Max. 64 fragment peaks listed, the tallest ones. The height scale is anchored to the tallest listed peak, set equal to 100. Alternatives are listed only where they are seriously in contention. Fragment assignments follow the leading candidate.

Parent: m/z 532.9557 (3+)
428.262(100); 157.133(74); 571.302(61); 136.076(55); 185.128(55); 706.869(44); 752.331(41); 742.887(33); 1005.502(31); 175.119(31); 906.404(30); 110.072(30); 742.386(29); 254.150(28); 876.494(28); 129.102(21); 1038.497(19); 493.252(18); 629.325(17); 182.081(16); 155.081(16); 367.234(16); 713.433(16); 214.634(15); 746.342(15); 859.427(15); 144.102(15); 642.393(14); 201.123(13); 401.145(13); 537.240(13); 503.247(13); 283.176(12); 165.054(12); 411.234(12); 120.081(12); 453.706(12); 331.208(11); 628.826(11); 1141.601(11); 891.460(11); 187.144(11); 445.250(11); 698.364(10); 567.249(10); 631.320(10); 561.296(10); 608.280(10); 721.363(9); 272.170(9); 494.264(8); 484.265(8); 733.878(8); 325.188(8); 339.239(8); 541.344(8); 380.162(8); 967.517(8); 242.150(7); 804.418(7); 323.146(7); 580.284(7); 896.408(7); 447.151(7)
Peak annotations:
  175.119 y1+
  331.208 y3+
  428.262 y4+
  214.634 y4++
  541.344 y5+
  642.393 y6+
  713.433 y7+
  876.494 y8+
  628.826 y11++
  706.869 y13++
  742.386 y14++
  185.128 b2+
  242.150 b3+
  721.363 b7+
  411.234 y4-NH3+
  494.264 y9-H2O++
  733.878 y14-NH3++
  1038.497 b10-H2O+
  157.133 a2+
  155.081 int. PG
  254.150 int. PGV
  367.234 int. IPGV
  110.072 immonium H
  136.076 immonium Y
  742.887 y14++ M+1
Candidate sequences: {"IAGVNHEYATIPGVR": 0.99}
PTMs: none
Elemental formula: C71H113N21O21
Calculated mass: 1595.8420 Da
Precursor error: +2.1 ppm
Explained intensity: 55%
Cleavages seen: 11 of 14
Measured neutral mass: 1595.845 Da
Stretches of unproven order: N5-E7, G13-V14

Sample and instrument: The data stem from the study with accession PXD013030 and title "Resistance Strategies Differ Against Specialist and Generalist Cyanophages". Experimental condition: organism: Synechococcus; treatment: cyanophage infection. Digested with trypsin. Note that the data were acquired on Q Exactive with HCD fragmentation.